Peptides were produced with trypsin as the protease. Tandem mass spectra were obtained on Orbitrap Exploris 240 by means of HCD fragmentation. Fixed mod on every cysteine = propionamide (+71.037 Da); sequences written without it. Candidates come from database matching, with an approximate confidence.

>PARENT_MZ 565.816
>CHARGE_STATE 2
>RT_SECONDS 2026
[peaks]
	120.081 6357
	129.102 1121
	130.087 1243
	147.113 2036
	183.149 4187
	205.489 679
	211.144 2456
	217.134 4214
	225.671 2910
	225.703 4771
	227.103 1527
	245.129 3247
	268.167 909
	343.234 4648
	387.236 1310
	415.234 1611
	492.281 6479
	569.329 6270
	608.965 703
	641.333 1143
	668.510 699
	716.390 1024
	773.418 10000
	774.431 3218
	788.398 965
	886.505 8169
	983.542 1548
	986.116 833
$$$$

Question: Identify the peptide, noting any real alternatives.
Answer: FPLGFPEPVK
ID confidence: 99%

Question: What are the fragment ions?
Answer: y7 773.418, y8 886.505, y9²⁺ 492.281, imm F 120.081, y5 569.329, y3 343.234, a2 217.134, internal PL-CO 183.149, b2 245.129, internal PL 211.144, y1 147.113, b4 415.234, internal PE 227.103, a4 387.236, y1-NH3 130.087, internal PLGFPE 641.333, y1-H2O 129.102, b7 788.398, internal PLG 268.167

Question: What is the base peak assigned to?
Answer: The peak at m/z 773.418 is y7: the last 7 residues (GFPEPVK), charge 1+.

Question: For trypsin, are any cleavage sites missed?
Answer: Zero.